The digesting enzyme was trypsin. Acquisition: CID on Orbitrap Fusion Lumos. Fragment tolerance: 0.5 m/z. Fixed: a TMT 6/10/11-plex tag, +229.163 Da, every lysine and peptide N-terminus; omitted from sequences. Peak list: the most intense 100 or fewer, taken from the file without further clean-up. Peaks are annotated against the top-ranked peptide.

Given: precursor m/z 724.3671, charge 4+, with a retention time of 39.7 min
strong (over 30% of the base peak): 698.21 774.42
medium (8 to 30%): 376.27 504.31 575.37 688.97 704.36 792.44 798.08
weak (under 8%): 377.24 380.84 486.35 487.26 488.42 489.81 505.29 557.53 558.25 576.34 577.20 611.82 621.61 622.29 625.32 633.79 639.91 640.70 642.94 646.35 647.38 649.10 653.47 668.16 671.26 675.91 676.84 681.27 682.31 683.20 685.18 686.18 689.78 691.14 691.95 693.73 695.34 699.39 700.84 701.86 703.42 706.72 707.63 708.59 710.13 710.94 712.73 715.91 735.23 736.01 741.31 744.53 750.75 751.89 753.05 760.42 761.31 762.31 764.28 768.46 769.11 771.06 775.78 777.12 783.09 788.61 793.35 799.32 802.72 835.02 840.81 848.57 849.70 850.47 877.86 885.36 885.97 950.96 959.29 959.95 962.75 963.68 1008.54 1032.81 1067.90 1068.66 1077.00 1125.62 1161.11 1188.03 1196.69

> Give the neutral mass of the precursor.
2893.439 Da [(m/z − 1.00728) × 4].

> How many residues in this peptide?
Peptide length = 21 residues.

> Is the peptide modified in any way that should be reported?
Yes (oxidation on M14 and oxidation on M15).

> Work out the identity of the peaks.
[(376.27, "y1"), (504.31, "y2"), (575.37, "y3"), (646.35, "y4"), (760.42, "y5"), (1125.62, "y8"), (735.23, "b10++"), (792.44, "b11++"), (959.29, "b14++"), (1032.81, "b15++"), (377.24, "y1 iso1"), (505.29, "y2 iso1"), (576.34, "y3 iso1"), (647.38, "y4 iso1"), (761.31, "y5 iso1")]

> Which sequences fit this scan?
ILQEYVEHQVDDAM[Oxidation]M[Oxidation]ANAAQK [confident, 99%]

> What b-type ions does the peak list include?
b10, b11, b14 and b15.

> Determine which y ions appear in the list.
y1, y2, y3, y4, y5 and y8.

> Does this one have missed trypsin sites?
No.

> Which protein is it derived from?
Asparagine synthetase [glutamine-hydrolyzing] (ASNS, P08243), residues 484 to 504.